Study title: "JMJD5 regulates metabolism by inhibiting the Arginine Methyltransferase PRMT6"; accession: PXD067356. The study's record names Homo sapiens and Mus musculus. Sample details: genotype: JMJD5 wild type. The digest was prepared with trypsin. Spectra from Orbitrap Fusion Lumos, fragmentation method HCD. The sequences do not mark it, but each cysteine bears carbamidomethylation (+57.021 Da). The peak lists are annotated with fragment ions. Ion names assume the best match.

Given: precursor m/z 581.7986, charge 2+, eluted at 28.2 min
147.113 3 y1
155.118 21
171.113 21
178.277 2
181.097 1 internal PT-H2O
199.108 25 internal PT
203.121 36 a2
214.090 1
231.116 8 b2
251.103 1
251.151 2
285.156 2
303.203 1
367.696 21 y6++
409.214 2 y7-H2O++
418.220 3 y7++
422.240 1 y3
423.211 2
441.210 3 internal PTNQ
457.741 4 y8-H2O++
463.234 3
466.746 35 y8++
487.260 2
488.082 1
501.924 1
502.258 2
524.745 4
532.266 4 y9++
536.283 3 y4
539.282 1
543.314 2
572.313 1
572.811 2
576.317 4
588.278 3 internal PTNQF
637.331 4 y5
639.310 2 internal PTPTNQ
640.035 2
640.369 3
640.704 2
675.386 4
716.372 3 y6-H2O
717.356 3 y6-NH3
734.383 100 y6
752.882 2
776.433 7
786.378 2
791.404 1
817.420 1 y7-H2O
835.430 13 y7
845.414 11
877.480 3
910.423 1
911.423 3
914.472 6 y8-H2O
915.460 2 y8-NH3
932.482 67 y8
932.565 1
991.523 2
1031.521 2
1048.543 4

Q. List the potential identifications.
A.
- VMPTPTNQFK: almost certain, 99%
Likely interfering peptide: LGNTTVICGVK [z=2] - 171.11 (b2); 285.16 (b3); 303.20 (y3); 463.23 (y4); 576.32 (y5); 675.39 (y6); 776.43 (y7); 877.48 (y8); 991.52 (y9); 1048.54 (y10)